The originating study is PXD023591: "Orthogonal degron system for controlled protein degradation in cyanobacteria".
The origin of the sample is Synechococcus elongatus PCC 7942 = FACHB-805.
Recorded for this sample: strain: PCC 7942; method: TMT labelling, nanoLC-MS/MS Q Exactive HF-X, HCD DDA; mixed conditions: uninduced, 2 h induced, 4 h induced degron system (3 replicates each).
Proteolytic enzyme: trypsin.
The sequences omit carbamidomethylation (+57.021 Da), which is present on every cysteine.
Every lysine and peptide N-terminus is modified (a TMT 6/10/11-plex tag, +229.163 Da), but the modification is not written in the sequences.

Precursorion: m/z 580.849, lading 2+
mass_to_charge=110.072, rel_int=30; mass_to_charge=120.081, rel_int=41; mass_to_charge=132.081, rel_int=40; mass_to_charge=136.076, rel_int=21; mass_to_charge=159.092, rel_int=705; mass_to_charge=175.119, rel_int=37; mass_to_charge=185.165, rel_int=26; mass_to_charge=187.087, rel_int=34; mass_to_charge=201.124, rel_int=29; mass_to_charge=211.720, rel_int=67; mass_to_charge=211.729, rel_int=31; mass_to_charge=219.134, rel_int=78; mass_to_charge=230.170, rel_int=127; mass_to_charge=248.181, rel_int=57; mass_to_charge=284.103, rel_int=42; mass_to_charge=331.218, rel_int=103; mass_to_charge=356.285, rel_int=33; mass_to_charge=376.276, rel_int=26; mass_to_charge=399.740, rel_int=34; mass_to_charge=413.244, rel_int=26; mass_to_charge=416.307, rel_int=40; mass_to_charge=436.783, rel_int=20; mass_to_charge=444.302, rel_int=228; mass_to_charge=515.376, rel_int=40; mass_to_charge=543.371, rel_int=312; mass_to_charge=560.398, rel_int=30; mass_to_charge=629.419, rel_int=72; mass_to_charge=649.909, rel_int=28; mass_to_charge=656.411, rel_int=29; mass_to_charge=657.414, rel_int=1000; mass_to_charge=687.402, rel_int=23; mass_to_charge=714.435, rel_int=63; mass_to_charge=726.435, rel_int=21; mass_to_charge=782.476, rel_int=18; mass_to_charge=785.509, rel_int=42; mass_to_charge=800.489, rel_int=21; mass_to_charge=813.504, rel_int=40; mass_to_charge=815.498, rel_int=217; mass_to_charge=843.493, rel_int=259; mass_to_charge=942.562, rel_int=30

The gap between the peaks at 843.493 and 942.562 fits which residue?
Subtraction gives 99.069, which matches the residue mass of valine (V) (99.068).

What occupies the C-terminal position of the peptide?
Residue: serine (S).

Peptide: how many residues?
Number of residues: 8.

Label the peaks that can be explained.
* 219.134 = y2 +LS
* 331.218 = b1 +T
* 444.302 = b2 +L
* 543.371 = b3 +V
* 657.414 = b4 +N
* 843.493 = b5 +W
* 942.562 = b6 +V
* 201.124 = y2-H2O
* 416.307 = a2
* 515.376 = a3
* 629.419 = a4
* 815.498 = a5
* 159.092 = imm. W
* 230.170 = tag ion

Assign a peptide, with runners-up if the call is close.
TLVNWVLS (confidence 0.98)